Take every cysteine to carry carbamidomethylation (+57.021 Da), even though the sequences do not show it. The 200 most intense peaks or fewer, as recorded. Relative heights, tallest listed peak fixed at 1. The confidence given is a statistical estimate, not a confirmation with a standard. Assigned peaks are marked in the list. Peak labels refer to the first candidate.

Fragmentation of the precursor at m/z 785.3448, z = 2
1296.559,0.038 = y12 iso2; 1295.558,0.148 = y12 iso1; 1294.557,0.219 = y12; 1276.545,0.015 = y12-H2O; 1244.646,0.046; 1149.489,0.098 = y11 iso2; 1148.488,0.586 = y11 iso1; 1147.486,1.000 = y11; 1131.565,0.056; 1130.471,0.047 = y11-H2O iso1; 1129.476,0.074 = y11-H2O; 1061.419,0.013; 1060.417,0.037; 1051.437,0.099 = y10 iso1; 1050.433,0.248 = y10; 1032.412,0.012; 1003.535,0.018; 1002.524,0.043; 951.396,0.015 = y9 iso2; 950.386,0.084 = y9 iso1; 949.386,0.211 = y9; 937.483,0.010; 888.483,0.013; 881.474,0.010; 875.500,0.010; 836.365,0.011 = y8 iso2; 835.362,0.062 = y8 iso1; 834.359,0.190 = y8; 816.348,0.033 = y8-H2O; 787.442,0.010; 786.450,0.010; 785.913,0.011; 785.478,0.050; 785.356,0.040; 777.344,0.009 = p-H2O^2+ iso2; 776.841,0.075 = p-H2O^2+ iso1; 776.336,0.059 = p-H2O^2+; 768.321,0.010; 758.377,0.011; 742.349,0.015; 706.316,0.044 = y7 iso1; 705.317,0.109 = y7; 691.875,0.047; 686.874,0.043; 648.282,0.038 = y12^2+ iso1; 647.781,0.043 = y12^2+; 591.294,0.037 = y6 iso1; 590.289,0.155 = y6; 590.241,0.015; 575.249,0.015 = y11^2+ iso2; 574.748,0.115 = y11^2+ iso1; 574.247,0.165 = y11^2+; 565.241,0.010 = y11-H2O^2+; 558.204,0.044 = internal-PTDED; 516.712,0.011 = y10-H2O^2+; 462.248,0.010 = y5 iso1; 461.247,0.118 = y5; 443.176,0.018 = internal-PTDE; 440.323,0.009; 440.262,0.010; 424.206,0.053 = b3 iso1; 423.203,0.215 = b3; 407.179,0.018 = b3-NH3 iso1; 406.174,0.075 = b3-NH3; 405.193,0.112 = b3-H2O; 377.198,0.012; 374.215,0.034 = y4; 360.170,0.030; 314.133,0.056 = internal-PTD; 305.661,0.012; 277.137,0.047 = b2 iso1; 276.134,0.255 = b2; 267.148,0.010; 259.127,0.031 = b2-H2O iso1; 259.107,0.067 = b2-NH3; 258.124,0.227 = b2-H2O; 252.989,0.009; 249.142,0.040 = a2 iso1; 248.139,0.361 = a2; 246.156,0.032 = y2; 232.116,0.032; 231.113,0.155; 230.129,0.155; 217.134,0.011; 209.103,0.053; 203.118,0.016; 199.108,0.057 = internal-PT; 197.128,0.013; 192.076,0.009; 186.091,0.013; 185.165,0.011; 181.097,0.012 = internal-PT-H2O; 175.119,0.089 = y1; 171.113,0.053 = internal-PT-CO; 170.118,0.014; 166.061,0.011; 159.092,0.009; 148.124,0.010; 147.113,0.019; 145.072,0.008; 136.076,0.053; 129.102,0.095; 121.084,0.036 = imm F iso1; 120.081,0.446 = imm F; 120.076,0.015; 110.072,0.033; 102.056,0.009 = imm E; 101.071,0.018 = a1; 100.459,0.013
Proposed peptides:
* QFFPTDEDESGAAR (99%)
PTMs: none
Elemental formula: C67H96N18O26
Cleavages seen: 11 of 13
Organism: Mus musculus
Residues whose order the peaks leave open: Q1-F2, G11-A12

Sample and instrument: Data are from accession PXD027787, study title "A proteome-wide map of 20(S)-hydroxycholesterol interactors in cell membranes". The sample originates from Mus musculus. The protein sample was treated with trypsin for digestion. Fragmentation by HCD.